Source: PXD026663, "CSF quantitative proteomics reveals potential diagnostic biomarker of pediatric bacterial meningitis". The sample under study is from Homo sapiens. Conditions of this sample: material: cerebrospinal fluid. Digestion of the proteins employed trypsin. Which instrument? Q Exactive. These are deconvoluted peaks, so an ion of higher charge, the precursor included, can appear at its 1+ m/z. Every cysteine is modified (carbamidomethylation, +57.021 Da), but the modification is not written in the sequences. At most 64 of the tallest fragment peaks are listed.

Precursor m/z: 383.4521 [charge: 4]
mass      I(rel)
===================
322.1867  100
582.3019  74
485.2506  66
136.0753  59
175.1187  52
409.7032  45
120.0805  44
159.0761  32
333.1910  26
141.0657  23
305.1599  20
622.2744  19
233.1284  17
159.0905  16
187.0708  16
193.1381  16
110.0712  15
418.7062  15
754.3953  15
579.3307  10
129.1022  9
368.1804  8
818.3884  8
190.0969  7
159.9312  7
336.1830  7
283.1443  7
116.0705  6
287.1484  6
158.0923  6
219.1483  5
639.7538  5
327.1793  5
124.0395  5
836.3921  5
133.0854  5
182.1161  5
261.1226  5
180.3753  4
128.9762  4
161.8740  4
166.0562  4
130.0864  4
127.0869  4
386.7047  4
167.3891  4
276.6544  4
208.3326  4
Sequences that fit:
1. M(ox)SLHHLTIPYFR	moderate
2. MSLH(ox)HLTIPYFR	very low
3. MSLHH(ox)LTIPYFR	very low
Source protein: Alpha-1-antichymotrypsin (SERPINA3, P01011)
Residues: 244-255
Ion assignments (best match):
110.0712 immonium H
120.0805 immonium F
136.0753 immonium Y
158.0923 y1-17
175.1187 y1
233.1284 internal PY-28
261.1226 internal PY
283.1443 y4-17^2
305.1599 y2-17
322.1867 y2
368.1804 b6^2
409.7032 b7-18^2
418.7062 b7^2
485.2506 y3
582.3019 y4
622.2744 b5
818.3884 b7-18